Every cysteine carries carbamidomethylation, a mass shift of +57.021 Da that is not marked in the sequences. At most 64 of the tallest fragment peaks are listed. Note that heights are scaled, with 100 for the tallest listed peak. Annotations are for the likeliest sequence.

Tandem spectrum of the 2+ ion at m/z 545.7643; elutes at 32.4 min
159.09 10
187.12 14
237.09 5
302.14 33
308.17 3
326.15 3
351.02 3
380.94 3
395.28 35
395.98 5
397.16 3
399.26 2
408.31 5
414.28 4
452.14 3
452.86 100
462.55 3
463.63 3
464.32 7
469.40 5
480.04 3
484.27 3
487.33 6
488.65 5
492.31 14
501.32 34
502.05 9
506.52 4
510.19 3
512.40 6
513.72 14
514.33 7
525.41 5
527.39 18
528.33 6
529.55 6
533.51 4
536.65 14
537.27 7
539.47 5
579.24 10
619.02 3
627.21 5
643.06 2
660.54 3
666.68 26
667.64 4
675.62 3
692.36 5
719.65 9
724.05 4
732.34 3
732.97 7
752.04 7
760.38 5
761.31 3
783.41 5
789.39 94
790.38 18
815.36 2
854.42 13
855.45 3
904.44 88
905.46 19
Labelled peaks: 237.09 (y2 +M[Oxidation]A), 308.17 (y3 +A), 464.32 (y4 +R), 579.24 (y5 +D), 692.36 (y6 +L), 789.39 (y7 +P), 395.28 (y7^2), 904.44 (y8 +D), 452.86 (y8^2), 187.12 (b2 +SV), 302.14 (b3 +D), 399.26 (b4 +P), 512.40 (b5 +L), 627.21 (b6 +D), 783.41 (b7 +R), 854.42 (b8 +A), 501.32 (b9^2 +M[Oxidation]), 159.09 (a2), 484.27 (a5), 536.65 (p-H2O^2), 790.38 (y7 isotope), 855.45 (b8 isotope), 905.46 (y8 isotope)
First choice: SVDPLDRAM[Oxidation]A
How sure: 99%
Other possibilities: none
Modified residues: oxidation on M9
Elemental formula: C44H75N13O17S
Monoisotopic mass: 1089.5125 Da
Precursor mass error: +1.5 ppm
Bond coverage: 8 of 9
Taxon: Homo sapiens
Termini: one end was not made by the enzyme
Residues whose order the peaks leave open: S1-V2

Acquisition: Species of origin: Homo sapiens. Conditions of this sample: method: Orbitrap Fusion Lumos, chymotrypsin digest, CID. Digestion was done with chymotrypsin. Fragmentation: CID. Fragment tolerance: 0.5 m/z.